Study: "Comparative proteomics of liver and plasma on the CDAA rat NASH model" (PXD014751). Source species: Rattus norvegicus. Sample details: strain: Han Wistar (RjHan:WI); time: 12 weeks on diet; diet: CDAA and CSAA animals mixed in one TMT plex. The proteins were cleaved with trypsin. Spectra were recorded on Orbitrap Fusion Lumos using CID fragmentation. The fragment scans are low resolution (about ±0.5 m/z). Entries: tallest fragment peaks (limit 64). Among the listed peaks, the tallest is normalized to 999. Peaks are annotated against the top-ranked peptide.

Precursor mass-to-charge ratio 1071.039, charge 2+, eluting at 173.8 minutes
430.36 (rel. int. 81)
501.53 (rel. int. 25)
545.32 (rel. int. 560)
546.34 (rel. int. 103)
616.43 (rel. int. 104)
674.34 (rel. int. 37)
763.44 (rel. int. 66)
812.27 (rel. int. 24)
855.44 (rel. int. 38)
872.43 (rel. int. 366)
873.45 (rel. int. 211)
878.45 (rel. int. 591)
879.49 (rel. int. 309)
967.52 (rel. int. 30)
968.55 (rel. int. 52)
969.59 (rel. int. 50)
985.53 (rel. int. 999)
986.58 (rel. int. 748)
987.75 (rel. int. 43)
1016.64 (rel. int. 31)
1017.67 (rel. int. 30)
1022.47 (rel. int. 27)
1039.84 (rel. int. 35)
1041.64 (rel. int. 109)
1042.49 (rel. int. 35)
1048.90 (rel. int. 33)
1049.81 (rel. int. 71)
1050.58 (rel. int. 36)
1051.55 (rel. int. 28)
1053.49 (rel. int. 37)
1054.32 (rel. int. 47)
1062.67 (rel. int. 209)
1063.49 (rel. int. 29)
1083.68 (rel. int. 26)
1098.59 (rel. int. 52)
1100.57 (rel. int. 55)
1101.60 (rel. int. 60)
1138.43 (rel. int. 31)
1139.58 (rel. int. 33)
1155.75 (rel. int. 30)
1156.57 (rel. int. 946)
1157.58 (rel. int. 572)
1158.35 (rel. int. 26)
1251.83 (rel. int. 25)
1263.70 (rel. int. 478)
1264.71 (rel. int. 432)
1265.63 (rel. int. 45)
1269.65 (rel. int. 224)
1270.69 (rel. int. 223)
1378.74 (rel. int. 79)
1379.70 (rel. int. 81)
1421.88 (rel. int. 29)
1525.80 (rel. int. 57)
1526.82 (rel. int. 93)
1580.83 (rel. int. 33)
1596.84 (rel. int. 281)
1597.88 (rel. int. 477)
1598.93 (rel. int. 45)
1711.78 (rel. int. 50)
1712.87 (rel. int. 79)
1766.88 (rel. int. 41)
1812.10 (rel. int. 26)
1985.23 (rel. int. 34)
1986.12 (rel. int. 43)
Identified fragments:
985.53: y9
1156.57: b8
986.58: y9 iso1
878.45: b6
1157.58: b8 iso1
545.32: b3
1263.70: y11
1264.71: y11 iso1
872.43: y8
879.49: b6 iso1
1596.84: y14
1269.65: b9
1270.69: b9 iso1
873.45: y8 iso1
1041.64: b7
616.43: b4
546.34: b3 iso1
1379.70: y12 iso1
430.36: b2
1378.74: y12
763.44: b5
1525.80: y13
1100.57: y10
968.55: y9-17
1711.78: y15
855.44: y8-17
674.34: y6
1042.49: b7 iso1
1139.58: b8-17
967.52: y9-18
1083.68: y10-17
Interpretation: [TMT6plex]-TVDAFDYDLPTGQISNR - 99%
Modifications: a TMT 6/10/11-plex tag on the N-terminus | Formula: C91[13C]4H146N23[15N]O32 | Monoisotopic mass: 2140.0640 Da | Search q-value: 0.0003 | Species: Rattus norvegicus | Order not fixed by the main ion series: T1-V2, P10-T11, G12-R17